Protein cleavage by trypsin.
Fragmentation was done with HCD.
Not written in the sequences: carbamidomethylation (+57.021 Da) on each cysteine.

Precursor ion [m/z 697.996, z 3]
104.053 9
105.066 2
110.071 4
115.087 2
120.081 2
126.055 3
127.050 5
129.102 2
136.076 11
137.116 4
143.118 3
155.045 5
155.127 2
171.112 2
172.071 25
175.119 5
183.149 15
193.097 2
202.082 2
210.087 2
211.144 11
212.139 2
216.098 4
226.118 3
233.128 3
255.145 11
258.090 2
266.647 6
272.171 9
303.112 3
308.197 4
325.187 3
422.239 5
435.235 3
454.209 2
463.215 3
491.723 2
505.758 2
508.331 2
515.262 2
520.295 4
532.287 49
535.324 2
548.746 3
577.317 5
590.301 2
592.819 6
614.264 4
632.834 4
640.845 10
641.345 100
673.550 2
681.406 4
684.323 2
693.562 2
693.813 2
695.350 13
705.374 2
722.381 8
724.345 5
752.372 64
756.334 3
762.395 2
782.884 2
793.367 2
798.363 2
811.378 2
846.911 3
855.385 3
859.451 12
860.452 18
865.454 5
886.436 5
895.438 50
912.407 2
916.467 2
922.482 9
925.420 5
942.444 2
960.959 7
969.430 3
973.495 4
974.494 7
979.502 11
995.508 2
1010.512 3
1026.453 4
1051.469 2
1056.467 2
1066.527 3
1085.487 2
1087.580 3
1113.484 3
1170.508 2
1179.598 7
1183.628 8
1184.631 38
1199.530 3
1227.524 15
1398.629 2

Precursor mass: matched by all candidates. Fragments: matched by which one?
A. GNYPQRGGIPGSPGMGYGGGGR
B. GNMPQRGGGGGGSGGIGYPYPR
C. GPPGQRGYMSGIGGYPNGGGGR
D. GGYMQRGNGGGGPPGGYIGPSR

The peptide is GNMPQRGGGGGGSGGIGYPYPR (B). A count of matched b and y ions gives 3 for A, 27 for B, 1 for C and 1 for D.

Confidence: near certain, 99%
Fragment assignments: {"752.372": "y6", "895.438": "y19++", "532.287": "y4", "172.071": "b2", "1227.524": "b15", "695.350": "y5", "255.145": "y2-NH3", "979.502": "y9", "136.076": "Y immonium", "272.171": "y2", "922.482": "y8", "104.053": "M immonium", "960.959": "y20++", "266.647": "y4++", "865.454": "y7", "886.436": "y19-H2O++", "175.119": "y1", "155.045": "b2-NH3", "614.264": "b15++", "1026.453": "b12", "969.430": "b11", "143.118": "int(GI-CO)", "435.235": "y3", "226.118": "int(PQ)", "1066.527": "y10", "855.385": "b9", "846.911": "y18++", "303.112": "b3", "1113.484": "b13", "1199.530": "a15", "515.262": "y4-NH3", "684.323": "b6", "798.363": "b8", "1085.487": "a13", "1170.508": "b14", "171.112": "int(GI)", "912.407": "b10", "782.884": "y17++", "202.082": "int(GGS)"}